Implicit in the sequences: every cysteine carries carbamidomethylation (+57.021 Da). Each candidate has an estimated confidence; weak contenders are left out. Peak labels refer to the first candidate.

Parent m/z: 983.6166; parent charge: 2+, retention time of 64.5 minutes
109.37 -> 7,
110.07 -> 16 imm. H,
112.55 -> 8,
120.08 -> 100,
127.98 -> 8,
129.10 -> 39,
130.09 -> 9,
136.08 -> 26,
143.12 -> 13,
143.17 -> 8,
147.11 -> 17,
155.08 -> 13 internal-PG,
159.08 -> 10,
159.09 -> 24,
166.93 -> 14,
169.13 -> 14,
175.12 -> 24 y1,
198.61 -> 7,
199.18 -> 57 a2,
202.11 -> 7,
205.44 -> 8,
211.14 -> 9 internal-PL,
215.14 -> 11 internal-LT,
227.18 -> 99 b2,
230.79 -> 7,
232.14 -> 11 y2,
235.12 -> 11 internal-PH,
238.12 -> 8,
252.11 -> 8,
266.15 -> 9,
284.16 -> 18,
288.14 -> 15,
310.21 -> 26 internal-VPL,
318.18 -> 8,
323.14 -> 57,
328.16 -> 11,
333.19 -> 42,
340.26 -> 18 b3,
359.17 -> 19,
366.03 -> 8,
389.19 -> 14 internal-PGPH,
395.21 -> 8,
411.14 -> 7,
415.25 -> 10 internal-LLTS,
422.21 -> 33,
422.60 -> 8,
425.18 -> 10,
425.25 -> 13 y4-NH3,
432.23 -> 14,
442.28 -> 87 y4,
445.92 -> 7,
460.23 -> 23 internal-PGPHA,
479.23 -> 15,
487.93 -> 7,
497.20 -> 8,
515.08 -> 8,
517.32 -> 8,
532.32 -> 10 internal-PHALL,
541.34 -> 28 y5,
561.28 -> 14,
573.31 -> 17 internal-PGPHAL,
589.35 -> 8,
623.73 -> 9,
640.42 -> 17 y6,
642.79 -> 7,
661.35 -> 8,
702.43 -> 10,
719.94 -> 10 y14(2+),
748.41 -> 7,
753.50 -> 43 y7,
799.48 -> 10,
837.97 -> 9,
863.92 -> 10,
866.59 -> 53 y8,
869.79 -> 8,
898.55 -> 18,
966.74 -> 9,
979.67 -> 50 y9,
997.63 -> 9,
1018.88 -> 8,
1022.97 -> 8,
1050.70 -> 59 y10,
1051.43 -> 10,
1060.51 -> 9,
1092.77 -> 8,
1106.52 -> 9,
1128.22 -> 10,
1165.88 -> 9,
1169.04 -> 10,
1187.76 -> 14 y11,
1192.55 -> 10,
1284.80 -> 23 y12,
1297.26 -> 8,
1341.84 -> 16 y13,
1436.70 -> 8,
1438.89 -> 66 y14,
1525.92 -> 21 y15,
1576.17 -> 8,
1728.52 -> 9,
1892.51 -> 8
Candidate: ILLTSPGPHALLLVVPLGR
Posterior probability: 99%
Modified residues: none
Calculated mass: 1965.2139 Da
Cleavages seen: 16 of 18
Protein match: GTPase IMAP family member 4 (GIMAP4, Q9NUV9)
Neutral mass: 1965.219 Da
Residues the ladder does not order: P16-L17

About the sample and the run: The biological source of the sample is Homo sapiens. Recorded for this sample: clinical group: histologically normal; time: adult; material: CD4+ T cells; extract: SDS-PAGE gel protein fractionation; method: gel fractionation, LTQ Orbitrap Velos; fraction: 16. Note that fragmentation was by HCD.